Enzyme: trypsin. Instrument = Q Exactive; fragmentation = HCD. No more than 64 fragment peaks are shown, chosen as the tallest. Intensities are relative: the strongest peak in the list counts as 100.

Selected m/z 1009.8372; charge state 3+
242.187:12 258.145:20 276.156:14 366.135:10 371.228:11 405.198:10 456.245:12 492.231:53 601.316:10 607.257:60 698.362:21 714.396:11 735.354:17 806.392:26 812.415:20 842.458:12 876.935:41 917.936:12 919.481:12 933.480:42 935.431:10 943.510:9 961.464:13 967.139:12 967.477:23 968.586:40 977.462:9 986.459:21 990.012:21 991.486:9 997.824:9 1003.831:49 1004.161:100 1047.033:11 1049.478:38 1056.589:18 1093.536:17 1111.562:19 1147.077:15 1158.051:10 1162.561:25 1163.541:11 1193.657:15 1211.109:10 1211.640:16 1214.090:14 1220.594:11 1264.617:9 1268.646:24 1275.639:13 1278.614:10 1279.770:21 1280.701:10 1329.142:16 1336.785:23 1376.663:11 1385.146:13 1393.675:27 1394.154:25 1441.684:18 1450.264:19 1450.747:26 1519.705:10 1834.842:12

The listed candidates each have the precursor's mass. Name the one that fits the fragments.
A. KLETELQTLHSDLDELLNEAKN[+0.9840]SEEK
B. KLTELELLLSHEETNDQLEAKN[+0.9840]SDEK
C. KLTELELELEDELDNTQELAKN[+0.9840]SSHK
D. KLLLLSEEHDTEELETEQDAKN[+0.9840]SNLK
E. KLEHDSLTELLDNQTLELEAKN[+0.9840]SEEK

Choose A, KLETELQTLHSDLDELLNEAKN[+0.9840]SEEK. The counts of b and y ions that match are 39 for A, 9 for B, 5 for C, 3 for D and 17 for E.

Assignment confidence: 0.99
Explained peaks: [(242.187, "b2"), (258.145, "y2-H2O"), (276.156, "y2"), (371.228, "b3"), (405.198, "y3"), (492.231, "y4"), (601.316, "b5"), (607.257, "y5"), (698.362, "b12²⁺"), (714.396, "b6"), (735.354, "y6"), (806.392, "y7"), (812.415, "b14²⁺"), (842.458, "b7"), (876.935, "b15²⁺"), (917.936, "y16²⁺"), (933.480, "b16²⁺"), (935.431, "y8"), (943.510, "b8"), (967.139, "y25³⁺"), (967.477, "y25³⁺ 13C"), (977.462, "y17-H2O²⁺"), (986.459, "y17²⁺"), (990.012, "b17²⁺"), (1003.831, "prec-H2O³⁺"), (1004.161, "prec-NH3³⁺"), (1047.033, "b18²⁺"), (1049.478, "y9"), (1056.589, "b9"), (1093.536, "y19²⁺"), (1111.562, "b19²⁺"), (1147.077, "b20²⁺"), (1162.561, "y10"), (1193.657, "b10"), (1211.109, "b21²⁺"), (1214.090, "y21²⁺"), (1268.646, "b22²⁺"), (1275.639, "y11"), (1278.614, "y22²⁺"), (1280.701, "b11"), (1329.142, "y23²⁺"), (1376.663, "b24²⁺"), (1385.146, "y24-NH3²⁺"), (1393.675, "y24²⁺"), (1441.684, "y25-NH3²⁺"), (1519.705, "y13"), (1834.842, "y16")]